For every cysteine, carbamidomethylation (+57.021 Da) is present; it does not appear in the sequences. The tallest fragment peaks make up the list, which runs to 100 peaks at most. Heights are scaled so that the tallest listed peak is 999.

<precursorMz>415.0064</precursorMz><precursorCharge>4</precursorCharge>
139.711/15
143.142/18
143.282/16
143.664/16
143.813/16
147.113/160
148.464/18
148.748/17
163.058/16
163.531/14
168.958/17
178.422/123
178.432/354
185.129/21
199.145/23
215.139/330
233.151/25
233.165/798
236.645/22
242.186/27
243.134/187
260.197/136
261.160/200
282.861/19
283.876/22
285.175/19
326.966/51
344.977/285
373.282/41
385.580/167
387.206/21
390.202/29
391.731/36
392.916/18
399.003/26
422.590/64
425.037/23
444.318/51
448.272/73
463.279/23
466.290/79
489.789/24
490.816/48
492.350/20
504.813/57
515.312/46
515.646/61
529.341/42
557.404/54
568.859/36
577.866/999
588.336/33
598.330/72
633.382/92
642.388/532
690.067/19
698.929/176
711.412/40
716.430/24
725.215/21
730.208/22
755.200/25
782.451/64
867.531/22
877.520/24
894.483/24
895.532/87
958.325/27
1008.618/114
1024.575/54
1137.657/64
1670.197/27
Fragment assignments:
* 147.113 = y1
* 260.197 = y2
* 373.282 = y3
* 444.318 = y4
* 557.404 = y5
* 529.341 = y9++
* 577.866 = y10++
* 385.580 = y10+++
* 642.388 = y11++
* 698.929 = y12++
* 466.290 = y12+++
* 515.312 = y13+++
* 261.160 = b2
* 242.186 = y2-H2O
* 568.859 = y10-H2O++
* 633.382 = y11-H2O++
* 233.165 = a2
* 185.129 = int(IA)
* 215.139 = int(LE-CO)
* 243.134 = int(LE)
* 390.202 = int(FLE)
* 598.330 = int(PTRKD)
* 711.412 = int(PTRKDI)
* 515.646 = y13+++ iso1
Sequences that fit:
1. LFLEPTRKDIALLK, probability 99%
Molecular formula: C78H133N19O20 | Calculated monoisotopic mass: 1655.9974 Da | Organism: Homo sapiens | Precursor neutral mass: 1655.996 Da | Order not shown by the fragments: T6-D9

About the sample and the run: Species sampled: Homo sapiens. Recorded for this sample: material: synovial fluid, immunoprecipitated; clinical group: rheumatoid arthritis. Proteins were digested with trypsin. Fragmentation: HCD; instrument: Orbitrap Fusion Lumos.